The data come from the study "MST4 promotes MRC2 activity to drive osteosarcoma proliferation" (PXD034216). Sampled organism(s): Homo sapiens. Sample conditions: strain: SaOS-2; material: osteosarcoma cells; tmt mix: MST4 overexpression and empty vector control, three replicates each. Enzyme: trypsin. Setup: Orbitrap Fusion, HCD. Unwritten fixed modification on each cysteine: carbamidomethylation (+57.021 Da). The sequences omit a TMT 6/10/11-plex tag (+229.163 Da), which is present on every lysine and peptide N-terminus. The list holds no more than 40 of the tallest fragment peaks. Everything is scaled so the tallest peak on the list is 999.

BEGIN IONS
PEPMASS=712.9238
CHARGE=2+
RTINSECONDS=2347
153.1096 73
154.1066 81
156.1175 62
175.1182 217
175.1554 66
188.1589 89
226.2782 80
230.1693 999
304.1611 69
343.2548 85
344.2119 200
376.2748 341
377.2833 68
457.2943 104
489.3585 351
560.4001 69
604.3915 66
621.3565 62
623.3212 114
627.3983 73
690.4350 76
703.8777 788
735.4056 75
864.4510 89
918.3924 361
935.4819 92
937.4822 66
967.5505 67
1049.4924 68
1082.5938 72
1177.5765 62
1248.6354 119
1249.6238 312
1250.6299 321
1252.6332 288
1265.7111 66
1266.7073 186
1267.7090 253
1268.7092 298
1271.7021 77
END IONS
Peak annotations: 175.1182 (y1), 1082.5938 (y10), 343.2548 (b1), 627.3983 (b4), 230.1693 (cleaved tag)
Peptide matches: {"IQGVIAQPVDR": 0.90}
PTMs: only the fixed ones
Formula: C60[13C]4H110N17[15N]O18
Calculated mass: 1423.8350 Da
Error: -1.4 ppm
Matched intensity: 21%
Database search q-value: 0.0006
From protein: UPF0606 protein KIAA1549 (KIAA1549, Q9HCM3)
Position in protein: 1276-1286
Taxon: Homo sapiens
Observed mass: 1423.833 Da
Residues whose order the peaks leave open: Q2-V4, I5-D10